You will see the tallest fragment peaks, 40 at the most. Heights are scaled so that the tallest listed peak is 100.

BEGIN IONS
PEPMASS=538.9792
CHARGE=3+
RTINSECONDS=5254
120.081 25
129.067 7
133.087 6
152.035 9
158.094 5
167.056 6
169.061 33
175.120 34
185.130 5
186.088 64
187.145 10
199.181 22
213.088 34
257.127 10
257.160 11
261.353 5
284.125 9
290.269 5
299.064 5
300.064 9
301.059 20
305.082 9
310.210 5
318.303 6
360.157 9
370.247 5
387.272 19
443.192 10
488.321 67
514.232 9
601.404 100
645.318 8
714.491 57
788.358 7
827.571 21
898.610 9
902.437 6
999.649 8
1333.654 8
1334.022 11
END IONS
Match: GQAPDFTALILTLVR, probability 99%
Mods: none
Chemical formula: C74H123N19O21
Share of listed intensity explained: 75%
Backbone bonds with an ion: 10 of 14
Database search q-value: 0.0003
Peak identities:
601.404 → y5
488.321 → y4
186.088 → b2
714.491 → y6
175.120 → y1
213.088 → int(PD)
169.061 → b2-NH3
120.081 → Imm-F
827.571 → y7
387.272 → y3
257.160 → y2-NH3
257.127 → b3
898.610 → y8
284.125 → int(APD)
360.157 → int(PDF)
999.649 → y9
788.358 → b8
185.130 → int(AL)
370.247 → y3-NH3
158.094 → a2

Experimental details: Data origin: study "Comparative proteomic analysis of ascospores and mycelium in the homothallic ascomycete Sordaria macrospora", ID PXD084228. Sample from Sordaria macrospora. Recorded for this sample: genotype: wild type; medium: SWG medium. The protease used was trypsin. Spectra were acquired by HCD fragmentation; the instrument was Q Exactive HF.